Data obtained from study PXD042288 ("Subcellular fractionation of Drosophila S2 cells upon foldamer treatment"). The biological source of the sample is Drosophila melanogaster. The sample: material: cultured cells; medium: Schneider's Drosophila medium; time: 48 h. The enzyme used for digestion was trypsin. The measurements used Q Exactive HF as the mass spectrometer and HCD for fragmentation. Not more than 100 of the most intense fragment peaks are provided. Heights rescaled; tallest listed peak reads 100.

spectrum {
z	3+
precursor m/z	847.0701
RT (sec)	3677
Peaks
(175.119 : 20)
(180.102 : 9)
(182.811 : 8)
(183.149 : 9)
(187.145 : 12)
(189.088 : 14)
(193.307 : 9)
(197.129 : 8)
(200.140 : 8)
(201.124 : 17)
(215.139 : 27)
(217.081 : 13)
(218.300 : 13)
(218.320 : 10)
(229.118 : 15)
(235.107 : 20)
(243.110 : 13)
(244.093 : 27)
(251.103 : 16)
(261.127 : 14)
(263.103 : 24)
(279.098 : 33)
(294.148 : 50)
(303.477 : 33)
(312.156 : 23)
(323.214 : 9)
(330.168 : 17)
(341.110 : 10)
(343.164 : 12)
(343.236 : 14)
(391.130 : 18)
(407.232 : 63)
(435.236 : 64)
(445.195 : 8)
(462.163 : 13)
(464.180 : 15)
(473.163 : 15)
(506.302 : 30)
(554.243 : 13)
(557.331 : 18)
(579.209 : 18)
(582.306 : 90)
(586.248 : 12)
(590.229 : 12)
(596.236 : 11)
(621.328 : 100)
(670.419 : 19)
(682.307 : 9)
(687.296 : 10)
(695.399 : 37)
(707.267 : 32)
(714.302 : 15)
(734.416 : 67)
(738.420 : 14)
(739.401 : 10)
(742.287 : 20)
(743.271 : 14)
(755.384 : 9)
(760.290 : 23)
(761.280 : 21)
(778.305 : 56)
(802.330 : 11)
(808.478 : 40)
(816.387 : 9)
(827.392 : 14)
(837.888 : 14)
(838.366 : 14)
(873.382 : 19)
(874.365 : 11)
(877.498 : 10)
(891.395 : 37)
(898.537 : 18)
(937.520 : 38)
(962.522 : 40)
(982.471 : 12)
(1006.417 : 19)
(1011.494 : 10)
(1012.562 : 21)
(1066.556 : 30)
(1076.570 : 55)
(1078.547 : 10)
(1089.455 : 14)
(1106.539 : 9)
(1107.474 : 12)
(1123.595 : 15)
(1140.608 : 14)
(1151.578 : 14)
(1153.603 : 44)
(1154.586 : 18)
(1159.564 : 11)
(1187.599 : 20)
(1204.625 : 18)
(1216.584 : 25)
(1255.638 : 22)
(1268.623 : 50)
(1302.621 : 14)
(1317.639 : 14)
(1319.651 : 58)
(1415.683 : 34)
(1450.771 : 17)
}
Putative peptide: STQM(+15.99)DQAIDTLDQNDLIDVLM(+15.99)K
Chance of being right: 99%
Modified residues: oxidation on M4 and oxidation on M21 | Formula: C104H175N27O42S2 | Monoisotopic mass: 2538.1829 Da | Mass error: +2.2 ppm | Intensity explained: 46% | Backbone bonds with an ion: 17 of 21 | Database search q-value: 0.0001 | Protein match: Actin-related protein 2/3 complex subunit 5 (Arpc5, Q9VQD8) | Protein's organism: Drosophila melanogaster | Order not shown by the fragments: S1-T2, Q3-M4, D15-L16, M21-K22
Ion assignments:
mz,ion
189.088,b2
294.148,y2
312.156,internal IDT-H2O
330.168,internal IDT
343.164,internal NDL
343.236,y3-CH4SO
391.130,internal QM(+15.99)D
407.232,y3
445.195,internal DTLD
462.163,internal M(+15.99)DQA
464.180,b4
473.163,internal DQND
506.302,y4
557.331,y5-CH4SO
579.209,b5
621.328,y5
670.419,y6-CH4SO
707.267,b6
714.302,b7-CH4SO
734.416,y6
760.290,b7-H2O
761.280,b7-NH3
778.305,b7
816.387,y14-NH3++
827.392,b8-CH4SO
873.382,b8-H2O
874.365,b8-NH3
891.395,b8
962.522,y8
1006.417,b9
1012.562,y9-CH4SO
1076.570,y9
1089.455,b10-H2O
1107.474,b10
1187.599,y10-NH3
1204.625,y10
1302.621,y11-NH3
1319.651,y11